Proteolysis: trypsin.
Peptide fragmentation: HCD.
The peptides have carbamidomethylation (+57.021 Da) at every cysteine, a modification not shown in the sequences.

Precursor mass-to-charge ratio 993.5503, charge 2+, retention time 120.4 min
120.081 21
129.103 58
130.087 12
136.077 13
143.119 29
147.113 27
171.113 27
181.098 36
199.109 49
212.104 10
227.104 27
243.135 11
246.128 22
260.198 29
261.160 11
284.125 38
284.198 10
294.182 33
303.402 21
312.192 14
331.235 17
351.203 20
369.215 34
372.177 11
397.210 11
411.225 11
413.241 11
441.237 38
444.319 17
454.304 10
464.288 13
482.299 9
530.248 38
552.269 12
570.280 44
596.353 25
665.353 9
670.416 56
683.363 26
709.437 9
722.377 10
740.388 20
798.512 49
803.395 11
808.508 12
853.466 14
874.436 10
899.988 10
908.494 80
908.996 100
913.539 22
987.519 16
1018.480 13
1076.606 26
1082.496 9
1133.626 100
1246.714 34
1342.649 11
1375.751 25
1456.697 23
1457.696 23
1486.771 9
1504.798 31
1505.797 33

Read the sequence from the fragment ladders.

The neutral mass is 1985.086 Da for the 2+ precursor at m/z 993.5503.

The y ions, taken from the C-terminus, build up from water plus a proton (19.018):
y1 147.113: +128.095 = K
y2 260.198: +113.085 = L/I
y3 331.235: +71.037 = A
y4 444.319: +113.084 = L/I
y6 670.416: +226.097 = a mass that would fit E + P
y7 798.512: +128.096 = K
y8 913.539: +115.027 = D
y9 1076.606: +163.067 = Y
y10 1133.626: +57.020 = G
y11 1246.714: +113.088 = L/I
y12 1375.751: +129.037 = E
y13 1504.798: +129.047 = E
How far from the last y ion to MH+? 481.30 = a stretch of undetermined residues

From a start of one proton (1.007), the b ions read from the N-terminal end:
b2 171.113: +170.106 = a mass that would fit A + V, or G + L/I
b4 369.215: +198.102 = a mass that would fit P + T
b5 482.299: +113.084 = L/I
b7 740.388: +258.089 = possibly E + E
b8 853.466: +113.078 = L/I

The steps fix <170.106><198.102>LEELGYDK<226.097>LALK, where a mass stands for residues that they leave open. Read L as L or I.

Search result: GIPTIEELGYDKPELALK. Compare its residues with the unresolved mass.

The gap of 170.106 is GI, calculated 170.106.
The gap of 198.102 is PT, calculated 198.100.
The gap of 226.097 is PE, calculated 226.095.
Peptide mass: 1985.072 Da (calculated).

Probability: 99%
Fragment annotation:
908.996	y16^2 iso1
1133.626	y10
908.494	y16^2
129.103	y1-H2O
670.416	y6
798.512	y7
199.109	int(PT)
570.280	int(PTIEE)
441.237	int(PTIE)
181.098	int(PT-H2O)
1246.714	y11
369.215	b4
294.182	int(IPT-H2O)
1505.797	y13 iso1
1504.798	y13
143.119	a2
260.198	y2
171.113	b2
227.104	int(PE)
147.113	y1
683.363	int(PTIEEL)
1076.606	y9
1375.751	y12
913.539	y8
351.203	b4-H2O
740.388	b7
331.235	y3
444.319	y4
853.466	b8
312.192	int(IPT)
464.288	b5-H2O
136.077	Y immonium
130.087	y1-NH3
243.135	int(IE)
372.177	int(IEE)
411.225	int(PELA)
722.377	b7-H2O
899.988	y16-NH3^2
454.304	a5
482.299	b5